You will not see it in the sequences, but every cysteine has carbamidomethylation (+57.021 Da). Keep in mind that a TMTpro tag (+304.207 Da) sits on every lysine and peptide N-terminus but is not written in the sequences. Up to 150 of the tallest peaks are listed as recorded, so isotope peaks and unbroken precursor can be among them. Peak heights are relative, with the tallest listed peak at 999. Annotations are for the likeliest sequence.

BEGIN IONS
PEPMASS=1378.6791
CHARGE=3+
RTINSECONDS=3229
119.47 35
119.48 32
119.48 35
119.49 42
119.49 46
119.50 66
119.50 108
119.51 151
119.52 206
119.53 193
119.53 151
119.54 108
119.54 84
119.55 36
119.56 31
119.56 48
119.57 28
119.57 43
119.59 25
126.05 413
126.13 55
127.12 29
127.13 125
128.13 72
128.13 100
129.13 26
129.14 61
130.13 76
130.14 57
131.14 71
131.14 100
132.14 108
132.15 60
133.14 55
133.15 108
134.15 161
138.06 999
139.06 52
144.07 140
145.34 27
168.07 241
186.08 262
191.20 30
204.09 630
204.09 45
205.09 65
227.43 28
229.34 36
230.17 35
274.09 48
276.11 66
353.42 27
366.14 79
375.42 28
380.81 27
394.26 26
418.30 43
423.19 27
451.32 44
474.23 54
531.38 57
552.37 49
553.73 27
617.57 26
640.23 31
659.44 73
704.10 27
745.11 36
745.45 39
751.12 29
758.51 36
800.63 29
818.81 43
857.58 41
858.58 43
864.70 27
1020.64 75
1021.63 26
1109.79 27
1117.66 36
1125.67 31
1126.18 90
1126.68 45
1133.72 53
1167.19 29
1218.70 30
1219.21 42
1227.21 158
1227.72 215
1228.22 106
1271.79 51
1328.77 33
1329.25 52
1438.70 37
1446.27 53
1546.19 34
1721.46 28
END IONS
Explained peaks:
451.32,y(1) +K
552.37,y(2) +T
418.30,b(1) +L
531.38,b(2) +L
659.44,b(3) +Q
758.51,b(4) +V
857.58,b(5) +V
1020.64,b(6) +Y
1133.72,b(7) +L
138.06,HexNAc fragment
144.07,HexNAc fragment
168.07,HexNAc-2H2O
186.08,HexNAc-H2O
204.09,HexNAc
274.09,NeuAc-H2O
366.14,HexHexNAc
1125.67,Y0++
1227.21,Y1++
1328.77,Y2++
126.13,reporter
127.12,reporter
127.13,reporter
128.13,reporter
128.13,reporter
129.13,reporter
129.14,reporter
130.13,reporter
130.14,reporter
131.14,reporter
131.14,reporter
132.14,reporter
132.15,reporter
133.14,reporter
133.15,reporter
134.15,reporter
139.06,HexNAc fragment 13C
205.09,HexNAc 13C
858.58,b(5) 13C
1227.72,Y1++ 13C
1228.22,Y1++ 13C2
Possible identities:
  LLQVVYLHSNNITK plus an N-glycan near 1882 Da; its composition is open, taking the precursor as the M+2 isotope peak	90%
Precursor neutral mass: 4133.015 Da

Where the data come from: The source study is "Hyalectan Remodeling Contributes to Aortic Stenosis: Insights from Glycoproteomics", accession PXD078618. Source organism: Homo sapiens. Conditions of this sample: material: aortic valve leaflet; extract: guanidine HCl extract, glycopeptide enriched (HILIC-Z); multiplexed groups: control valve, noncalcified and calcified regions of diseased valve, pooled reference. The peptides result from digestion with trypsin. The fragmentation method was HCD, and the measurements were made on Orbitrap Ascend.